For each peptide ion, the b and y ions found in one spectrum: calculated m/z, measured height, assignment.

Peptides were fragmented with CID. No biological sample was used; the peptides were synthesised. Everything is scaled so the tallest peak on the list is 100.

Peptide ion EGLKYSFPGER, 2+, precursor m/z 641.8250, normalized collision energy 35
* m/z 187.07 intensity 1 ann b2+
* m/z 296.16 intensity 1 ann b5++
* m/z 300.16 intensity 3 ann b3+
* m/z 303.16 intensity 1 ann y5++
* m/z 304.16 intensity 1 ann y2+
* m/z 339.68 intensity 1 ann b6++
* m/z 346.67 intensity 1 ann y6++
* m/z 361.18 intensity 2 ann y3+
* m/z 413.21 intensity 1 ann b7++
* m/z 428.20 intensity 4 ann y7++
* m/z 428.25 intensity 4 ann b4+
* m/z 458.24 intensity 32 ann y4+
* m/z 461.74 intensity 1 ann b8++
* m/z 490.25 intensity 1 ann b9++
* m/z 492.25 intensity 19 ann y8++
* m/z 548.79 intensity 7 ann y9++
* m/z 554.77 intensity 1 ann b10++
* m/z 577.30 intensity 36 ann y10++
* m/z 591.31 intensity 10 ann b5+
* m/z 605.30 intensity 18 ann y5+
* m/z 678.35 intensity 4 ann b6+
* m/z 692.34 intensity 66 ann y6+
* m/z 825.41 intensity 6 ann b7+
* m/z 855.40 intensity 100 ann y7+
* m/z 922.47 intensity 1 ann b8+
* m/z 979.49 intensity 1 ann b9+
* m/z 983.49 intensity 8 ann y8+
* m/z 1096.58 intensity 1 ann y9+
* m/z 1108.53 intensity 4 ann b10+
* m/z 1153.60 intensity 1 ann y10+

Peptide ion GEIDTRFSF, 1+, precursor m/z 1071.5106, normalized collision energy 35
* m/z 400.19 intensity 1 ann y3+
* m/z 415.18 intensity 1 ann b4+
* m/z 516.23 intensity 1 ann b5+
* m/z 556.29 intensity 2 ann y4+
* m/z 657.34 intensity 100 ann y5+
* m/z 672.33 intensity 6 ann b6+
* m/z 772.36 intensity 2 ann y6+
* m/z 819.40 intensity 2 ann b7+
* m/z 885.45 intensity 19 ann y7+
* m/z 906.43 intensity 5 ann b8+
* m/z 1014.49 intensity 1 ann y8+

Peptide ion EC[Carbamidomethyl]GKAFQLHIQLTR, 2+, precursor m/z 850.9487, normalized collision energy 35
* m/z 276.17 intensity 7 ann y2+
* m/z 290.08 intensity 2 ann b2+
* m/z 347.10 intensity 4 ann b3+
* m/z 389.25 intensity 13 ann y3+
* m/z 411.18 intensity 1 ann b7++
* m/z 467.73 intensity 1 ann b8++
* m/z 475.20 intensity 5 ann b4+
* m/z 504.80 intensity 2 ann y8++
* m/z 517.31 intensity 55 ann y4+
* m/z 546.23 intensity 8 ann b5+
* m/z 578.34 intensity 3 ann y9++
* m/z 613.85 intensity 9 ann y10++
* m/z 630.39 intensity 46 ann y5+
* m/z 677.90 intensity 19 ann y11++
* m/z 693.30 intensity 12 ann b6+
* m/z 706.41 intensity 45 ann y12++
* m/z 713.37 intensity 1 ann b12++
* m/z 763.89 intensity 2 ann b13++
* m/z 767.45 intensity 100 ann y6+
* m/z 786.43 intensity 67 ann y13++
* m/z 821.36 intensity 14 ann b7+
* m/z 880.54 intensity 62 ann y7+
* m/z 934.45 intensity 14 ann b8+
* m/z 1008.59 intensity 63 ann y8+
* m/z 1071.50 intensity 17 ann b9+
* m/z 1155.66 intensity 88 ann y9+
* m/z 1184.59 intensity 29 ann b10+
* m/z 1226.70 intensity 82 ann y10+
* m/z 1312.65 intensity 11 ann b11+
* m/z 1354.80 intensity 2 ann y11+
* m/z 1411.82 intensity 6 ann y12+
* m/z 1425.73 intensity 6 ann b12+
* m/z 1526.78 intensity 7 ann b13+
* m/z 1571.85 intensity 1 ann y13+

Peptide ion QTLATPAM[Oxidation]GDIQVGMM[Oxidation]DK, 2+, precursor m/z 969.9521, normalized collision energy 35
* m/z 343.20 intensity 1 ann b3+
* m/z 409.18 intensity 2 ann y3+
* m/z 414.23 intensity 3 ann b4+
* m/z 515.28 intensity 7 ann b5+
* m/z 540.22 intensity 1 ann y4+
* m/z 555.25 intensity 1 ann y10++
* m/z 597.24 intensity 21 ann y5+
* m/z 612.34 intensity 1 ann b6+
* m/z 628.77 intensity 1 ann y11++
* m/z 664.29 intensity 1 ann y12++
* m/z 683.37 intensity 2 ann b7+
* m/z 696.31 intensity 16 ann y6+
* m/z 712.81 intensity 40 ann y13++
* m/z 763.34 intensity 17 ann y14++
* m/z 798.86 intensity 5 ann y15++
* m/z 824.36 intensity 13 ann y7+
* m/z 830.41 intensity 2 ann b8+
* m/z 855.40 intensity 10 ann y16++
* m/z 905.92 intensity 6 ann y17++
* m/z 937.45 intensity 29 ann y8+
* m/z 1002.46 intensity 3 ann b10+
* m/z 1052.48 intensity 3 ann y9+
* m/z 1109.50 intensity 14 ann y10+
* m/z 1115.54 intensity 4 ann b11+
* m/z 1243.60 intensity 3 ann b12+
* m/z 1256.53 intensity 7 ann y11+
* m/z 1327.57 intensity 4 ann y12+
* m/z 1342.67 intensity 6 ann b13+
* m/z 1399.69 intensity 1 ann b14+
* m/z 1424.62 intensity 100 ann y13+
* m/z 1525.67 intensity 19 ann y14+
* m/z 1530.73 intensity 1 ann b15+
* m/z 1596.71 intensity 7 ann y15+
* m/z 1677.76 intensity 1 ann b16+
* m/z 1709.79 intensity 1 ann y16+
* m/z 1792.79 intensity 2 ann b17+